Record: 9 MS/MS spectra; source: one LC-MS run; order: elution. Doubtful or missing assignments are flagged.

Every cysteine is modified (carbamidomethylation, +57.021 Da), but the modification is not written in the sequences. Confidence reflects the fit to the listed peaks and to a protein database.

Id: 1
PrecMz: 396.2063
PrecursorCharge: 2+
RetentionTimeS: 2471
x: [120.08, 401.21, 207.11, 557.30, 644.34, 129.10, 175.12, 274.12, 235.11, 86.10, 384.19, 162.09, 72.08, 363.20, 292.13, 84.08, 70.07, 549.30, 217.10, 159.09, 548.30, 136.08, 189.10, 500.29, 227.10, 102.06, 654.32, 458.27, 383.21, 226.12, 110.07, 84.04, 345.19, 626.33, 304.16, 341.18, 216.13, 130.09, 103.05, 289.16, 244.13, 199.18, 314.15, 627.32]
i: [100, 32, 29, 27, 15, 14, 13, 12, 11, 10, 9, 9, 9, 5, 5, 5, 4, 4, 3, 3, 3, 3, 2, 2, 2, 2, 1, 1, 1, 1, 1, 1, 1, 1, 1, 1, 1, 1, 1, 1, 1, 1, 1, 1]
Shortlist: unknown

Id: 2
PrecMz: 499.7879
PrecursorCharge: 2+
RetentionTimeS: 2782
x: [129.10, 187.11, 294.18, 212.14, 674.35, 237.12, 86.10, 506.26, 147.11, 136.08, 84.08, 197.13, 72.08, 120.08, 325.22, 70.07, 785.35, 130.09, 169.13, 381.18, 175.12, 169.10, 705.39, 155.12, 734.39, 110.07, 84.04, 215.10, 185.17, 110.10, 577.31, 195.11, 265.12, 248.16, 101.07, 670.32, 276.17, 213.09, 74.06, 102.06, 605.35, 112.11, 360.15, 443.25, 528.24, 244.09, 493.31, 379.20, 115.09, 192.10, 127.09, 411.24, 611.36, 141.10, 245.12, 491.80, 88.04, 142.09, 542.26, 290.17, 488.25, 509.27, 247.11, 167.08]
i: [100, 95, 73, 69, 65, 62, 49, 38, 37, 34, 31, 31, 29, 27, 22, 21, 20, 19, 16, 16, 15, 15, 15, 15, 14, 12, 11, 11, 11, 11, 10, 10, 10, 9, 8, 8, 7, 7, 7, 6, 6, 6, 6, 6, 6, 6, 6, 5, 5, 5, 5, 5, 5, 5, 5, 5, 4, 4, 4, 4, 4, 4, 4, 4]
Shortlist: {"(+26.02)-IGKPAPDFK": "80%"}
Peak annotations:
  129.10 y1-H2O
  294.18 y2
  674.35 y6
  86.10 Imm-L/I
  506.26 y4
  147.11 y1
  84.08 Imm-K-NH3
  197.13 b2
  120.08 Imm-F
  325.22 b3
  70.07 Imm-P
  130.09 y1-NH3
  169.13 a2
  381.18 PAPD internal
  705.39 b7
  276.17 y2-H2O
  112.11 a1
  360.15 PDF internal
  528.24 PAPDF internal
  493.31 b5
  88.04 Imm-D
  488.25 y4-H2O

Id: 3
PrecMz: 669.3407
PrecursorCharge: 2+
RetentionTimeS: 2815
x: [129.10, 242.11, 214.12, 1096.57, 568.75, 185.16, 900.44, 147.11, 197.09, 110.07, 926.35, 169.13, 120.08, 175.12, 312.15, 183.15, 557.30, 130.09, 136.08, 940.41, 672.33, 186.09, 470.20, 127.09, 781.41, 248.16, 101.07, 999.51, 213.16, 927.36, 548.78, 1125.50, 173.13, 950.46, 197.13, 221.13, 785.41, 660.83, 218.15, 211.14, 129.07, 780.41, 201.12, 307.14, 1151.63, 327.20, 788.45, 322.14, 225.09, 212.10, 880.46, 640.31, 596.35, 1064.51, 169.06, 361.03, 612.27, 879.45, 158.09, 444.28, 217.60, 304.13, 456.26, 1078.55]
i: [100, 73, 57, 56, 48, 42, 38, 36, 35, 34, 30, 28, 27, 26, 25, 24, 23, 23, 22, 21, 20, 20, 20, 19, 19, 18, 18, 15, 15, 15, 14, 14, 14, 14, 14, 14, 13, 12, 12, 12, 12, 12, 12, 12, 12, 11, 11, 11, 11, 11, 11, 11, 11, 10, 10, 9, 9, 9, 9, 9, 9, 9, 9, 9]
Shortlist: {"(+26.02)-QSPVDIDTHTAK": "70%"}
Peak annotations:
  129.10 y1-H2O
  242.11 b2
  214.12 a2
  1096.57 y10
  900.44 y8
  147.11 y1
  110.07 Imm-H
  312.15 PVD internal
  557.30 y5
  130.09 y1-NH3
  672.33 y6
  127.09 a1
  101.07 Imm-Q
  999.51 y9
  548.78 y10 2+
  785.41 y7
  660.83 precursor-NH3 2+
  218.15 y2
  201.12 y2-NH3
  322.14 b3-NH3
  225.09 b2-NH3
  456.26 y4
  1078.55 y10-H2O

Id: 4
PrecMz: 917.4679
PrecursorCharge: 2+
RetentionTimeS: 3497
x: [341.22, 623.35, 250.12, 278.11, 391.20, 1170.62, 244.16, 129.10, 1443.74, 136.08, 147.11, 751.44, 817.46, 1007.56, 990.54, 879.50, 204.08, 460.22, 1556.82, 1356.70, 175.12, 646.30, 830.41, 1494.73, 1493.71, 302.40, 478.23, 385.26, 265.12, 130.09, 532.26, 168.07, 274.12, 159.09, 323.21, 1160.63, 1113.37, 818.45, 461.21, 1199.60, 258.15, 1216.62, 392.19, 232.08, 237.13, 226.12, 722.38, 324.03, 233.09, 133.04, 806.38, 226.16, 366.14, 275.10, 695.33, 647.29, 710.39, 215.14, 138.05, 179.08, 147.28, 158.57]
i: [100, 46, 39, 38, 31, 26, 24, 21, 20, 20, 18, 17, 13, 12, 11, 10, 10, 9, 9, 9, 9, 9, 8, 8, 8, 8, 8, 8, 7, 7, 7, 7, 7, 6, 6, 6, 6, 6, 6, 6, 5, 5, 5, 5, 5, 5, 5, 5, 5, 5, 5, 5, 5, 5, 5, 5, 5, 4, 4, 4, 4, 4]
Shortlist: unknown

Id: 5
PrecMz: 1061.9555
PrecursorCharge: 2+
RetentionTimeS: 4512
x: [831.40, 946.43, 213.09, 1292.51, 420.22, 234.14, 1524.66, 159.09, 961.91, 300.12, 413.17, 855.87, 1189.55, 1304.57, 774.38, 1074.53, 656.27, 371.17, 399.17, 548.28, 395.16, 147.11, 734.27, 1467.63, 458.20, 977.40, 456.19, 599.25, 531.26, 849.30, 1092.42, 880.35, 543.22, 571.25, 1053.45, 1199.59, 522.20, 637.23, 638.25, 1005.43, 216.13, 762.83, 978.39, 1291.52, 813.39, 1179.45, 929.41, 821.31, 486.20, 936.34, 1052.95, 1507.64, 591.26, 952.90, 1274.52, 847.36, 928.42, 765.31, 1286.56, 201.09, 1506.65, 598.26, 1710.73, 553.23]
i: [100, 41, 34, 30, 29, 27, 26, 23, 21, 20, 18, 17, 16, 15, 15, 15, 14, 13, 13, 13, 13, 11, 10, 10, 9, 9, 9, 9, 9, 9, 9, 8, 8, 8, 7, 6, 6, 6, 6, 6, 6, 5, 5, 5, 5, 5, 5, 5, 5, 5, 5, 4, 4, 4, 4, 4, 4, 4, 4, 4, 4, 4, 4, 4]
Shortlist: {"(+43.01)-ASPDWGYDDKNGPEQWSK": "35%"}
Peak annotations:
  831.40 y7
  1292.51 b11
  420.22 y3
  234.14 y2
  159.09 Imm-W
  300.12 SPD internal
  774.38 y6
  399.17 PDW internal
  548.28 y4
  147.11 y1
  734.27 PDWGYD internal
  456.19 PDWG internal
  531.26 y4-NH3
  1053.45 precursor-NH3 2+
  522.20 DWGY internal
  638.25 b11-NH3 2+
  216.13 y2-H2O
  813.39 y7-H2O
  486.20 SPDW internal
  1052.95 precursor-H2O 2+
  1507.64 y13-NH3 iso1
  952.90 y16-NH3 2+
  1274.52 b11-H2O
  928.42 y8-NH3
  1286.56 y11-NH3
  1506.65 y13-NH3

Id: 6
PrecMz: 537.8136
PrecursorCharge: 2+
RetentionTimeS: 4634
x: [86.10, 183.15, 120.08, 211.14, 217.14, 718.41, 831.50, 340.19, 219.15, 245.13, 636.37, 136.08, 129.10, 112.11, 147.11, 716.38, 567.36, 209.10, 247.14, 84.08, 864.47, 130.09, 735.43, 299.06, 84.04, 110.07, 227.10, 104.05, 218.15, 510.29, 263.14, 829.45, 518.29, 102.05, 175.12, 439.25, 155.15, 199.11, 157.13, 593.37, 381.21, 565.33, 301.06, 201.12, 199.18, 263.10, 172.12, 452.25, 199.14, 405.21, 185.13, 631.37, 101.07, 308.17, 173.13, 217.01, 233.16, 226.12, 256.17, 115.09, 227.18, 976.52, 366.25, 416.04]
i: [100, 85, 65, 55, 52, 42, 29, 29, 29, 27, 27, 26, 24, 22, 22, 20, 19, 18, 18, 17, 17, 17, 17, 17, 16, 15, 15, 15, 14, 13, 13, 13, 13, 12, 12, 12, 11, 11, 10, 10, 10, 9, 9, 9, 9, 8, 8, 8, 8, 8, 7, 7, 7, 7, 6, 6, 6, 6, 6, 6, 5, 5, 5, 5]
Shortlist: {"(+26.02)-LAEVALAYAK": "85%"}
Calculated monoisotopic mass: 1073.6121 Da; Explained intensity: 53%; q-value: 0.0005; Species: Homo sapiens
Peak annotations:
  86.10 Imm-L/I
  183.15 a2
  211.14 b2
  718.41 y7-NH3
  340.19 b3
  636.37 y6
  136.08 Imm-Y
  129.10 y1-H2O
  112.11 a1
  147.11 y1
  84.08 Imm-K-NH3
  864.47 y8
  130.09 y1-NH3
  735.43 y7
  84.04 Imm-E-H2O
  218.15 y2
  510.29 b5
  102.05 Imm-E
  439.25 b4
  157.13 AL-CO internal
  381.21 y3
  565.33 y5
  201.12 y2-NH3
  452.25 y4
  185.13 AL internal
  256.17 ALA internal

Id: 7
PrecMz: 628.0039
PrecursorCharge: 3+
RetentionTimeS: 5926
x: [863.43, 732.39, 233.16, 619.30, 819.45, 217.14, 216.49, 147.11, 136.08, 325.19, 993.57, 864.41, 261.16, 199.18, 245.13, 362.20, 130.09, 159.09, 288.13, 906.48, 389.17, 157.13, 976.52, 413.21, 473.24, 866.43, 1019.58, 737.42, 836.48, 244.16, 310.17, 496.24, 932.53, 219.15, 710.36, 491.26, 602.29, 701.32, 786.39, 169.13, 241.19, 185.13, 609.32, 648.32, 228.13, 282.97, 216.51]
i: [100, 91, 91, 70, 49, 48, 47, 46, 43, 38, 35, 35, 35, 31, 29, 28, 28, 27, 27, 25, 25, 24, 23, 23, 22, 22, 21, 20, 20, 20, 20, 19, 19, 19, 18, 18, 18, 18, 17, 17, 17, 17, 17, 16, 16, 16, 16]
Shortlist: {"(+26.02)-FNKPFVFLMIEQNTK": "85%"}
Calculated monoisotopic mass: 1880.9859 Da; Explained intensity: 35%; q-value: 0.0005; Species: Homo sapiens
Peak annotations:
  863.43 y7
  732.39 y6
  619.30 y5
  147.11 y1
  362.20 y3
  130.09 y1-NH3
  288.13 b2
  906.48 b7
  976.52 y8
  473.24 y4-NH3
  1019.58 b8
  491.26 PFVF internal

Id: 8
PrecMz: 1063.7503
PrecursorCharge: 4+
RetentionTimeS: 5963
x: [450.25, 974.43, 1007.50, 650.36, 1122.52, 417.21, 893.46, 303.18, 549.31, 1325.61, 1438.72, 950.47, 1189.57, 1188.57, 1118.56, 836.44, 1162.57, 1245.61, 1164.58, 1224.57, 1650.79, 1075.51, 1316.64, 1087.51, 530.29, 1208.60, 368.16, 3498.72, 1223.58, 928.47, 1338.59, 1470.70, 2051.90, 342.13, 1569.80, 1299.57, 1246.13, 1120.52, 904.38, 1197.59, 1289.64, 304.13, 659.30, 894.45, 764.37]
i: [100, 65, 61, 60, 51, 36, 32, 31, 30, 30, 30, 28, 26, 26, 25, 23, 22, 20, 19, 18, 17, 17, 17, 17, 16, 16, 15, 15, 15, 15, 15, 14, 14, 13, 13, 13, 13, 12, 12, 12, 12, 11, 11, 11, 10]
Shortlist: {"GYFLSGWHTIYLPDCRPLTVLCDM(+15.99)DTDGGGWTVFQR selected as M+2": "85%"}
Calculated monoisotopic mass: 4248.9496 Da; Explained intensity: 55%; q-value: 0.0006; Species: Homo sapiens
Peak annotations:
  450.25 y3
  1007.50 y9
  650.36 y5
  1122.52 y10
  893.46 y7
  303.18 y2
  549.31 y4
  1325.61 b11
  1438.72 b12
  950.47 y8
  836.44 y6
  1162.57 b10
  1245.61 b21 2+
  1650.79 b14
  1316.64 b22-H2O 2+
  368.16 b3
  1223.58 y11
  1338.59 y12

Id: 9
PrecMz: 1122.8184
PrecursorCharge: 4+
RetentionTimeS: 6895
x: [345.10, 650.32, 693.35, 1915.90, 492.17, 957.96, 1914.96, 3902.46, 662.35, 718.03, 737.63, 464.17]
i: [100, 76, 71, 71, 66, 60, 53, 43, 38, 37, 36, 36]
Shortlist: {"NDDFIELDYTILLHNIASQEIIPWQM(+15.99)QVLWHPQYGTK selected as M+3": "35%", "NDDFIELDYTILLHNIASQEIIPWQMQVLW(+15.99)HPQYGTK selected as M+3": "10%", "NDDFIELDYTILLHNIASQEIIPW(+15.99)QMQVLWHPQYGTK selected as M+3": "10%"}
The fragments leave the site open.
Peak annotations, assuming the first:
  345.10 b3
  693.35 y6
  492.17 b4
  957.96 y15 2+

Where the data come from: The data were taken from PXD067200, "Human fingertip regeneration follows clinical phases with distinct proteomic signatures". The sample analysed here came from Homo sapiens. Conditions of this sample: material: wound fluid; clinical group: fingertip amputation wound; treatment: silicone finger cap. The sample was digested using trypsin. These spectra were measured on Q Exactive HF.